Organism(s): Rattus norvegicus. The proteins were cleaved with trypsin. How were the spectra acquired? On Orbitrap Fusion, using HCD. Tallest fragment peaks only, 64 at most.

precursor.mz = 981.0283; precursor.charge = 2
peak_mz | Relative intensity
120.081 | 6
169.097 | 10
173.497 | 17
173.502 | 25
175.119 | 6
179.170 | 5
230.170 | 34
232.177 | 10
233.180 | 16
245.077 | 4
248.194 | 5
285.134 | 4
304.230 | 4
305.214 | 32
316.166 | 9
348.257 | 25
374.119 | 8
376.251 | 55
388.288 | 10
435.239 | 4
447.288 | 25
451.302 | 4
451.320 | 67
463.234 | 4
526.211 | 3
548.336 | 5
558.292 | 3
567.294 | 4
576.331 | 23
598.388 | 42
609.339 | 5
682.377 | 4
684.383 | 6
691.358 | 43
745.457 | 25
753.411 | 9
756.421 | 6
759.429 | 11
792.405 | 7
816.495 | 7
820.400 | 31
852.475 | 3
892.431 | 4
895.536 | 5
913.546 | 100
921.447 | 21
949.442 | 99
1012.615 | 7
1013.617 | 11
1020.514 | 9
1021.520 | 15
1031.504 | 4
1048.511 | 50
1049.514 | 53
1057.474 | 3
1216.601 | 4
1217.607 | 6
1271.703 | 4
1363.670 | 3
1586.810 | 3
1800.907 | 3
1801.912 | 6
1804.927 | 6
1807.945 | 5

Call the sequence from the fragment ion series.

In neutral form, the 2+ precursor at m/z 981.0283 has a mass of 1960.042 Da.

y-ion series, C-terminus onward, starting at 19.018 (water plus a proton):
y1 451.320: +432.302 = K(+304.21)
y2 598.388: +147.068 = F
y3 745.457: +147.069 = F
y4 816.495: +71.038 = A
y5 913.546: +97.051 = P
y6 1012.615: +99.069 = V
From the final y ion to the whole peptide (MH+): 948.43 = residues left unassigned

Starting from a proton (1.007), the b series reads from the N-terminus:
b1 376.251: +375.244 = A with the terminal +304.21
b2 447.288: +71.037 = A
b3 576.331: +129.043 = E
b4 691.358: +115.027 = D
b5 820.400: +129.042 = E
b6 949.442: +129.042 = E
b7 1048.511: +99.069 = V
b9 1216.601: +168.090 = a gap that may be A + P (this step gives no order)
b10 1363.670: +147.069 = F
Whole peptide (MH+, less water) minus the last b ion: 579.37 = a gap that may be F + K(+304.21) (this step gives no order)

We match the spectrum to (tmtpro)-AAEDEEVPAFFK(tmtpro), calculated mass 1960.044 Da.

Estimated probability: 99%
Identified fragments: 451.32 -> y1; 598.39 -> y2; 745.46 -> y3; 816.50 -> y4; 913.55 -> y5; 1012.62 -> y6; 376.25 -> b1; 447.29 -> b2; 576.33 -> b3; 691.36 -> b4; 820.40 -> b5; 949.44 -> b6; 1048.51 -> b7; 1216.60 -> b9; 1363.67 -> b10; 348.26 -> a1; 548.34 -> a3; 792.41 -> a5; 921.45 -> a6; 1020.51 -> a7; 169.10 -> internal PA; 245.08 -> internal ED; 316.17 -> internal PAF; 374.12 -> internal EDE; 463.23 -> internal PAFF; 120.08 -> immonium F; 305.21 -> tag ion; 1049.51 -> b7 M+1; 1217.61 -> b9 M+1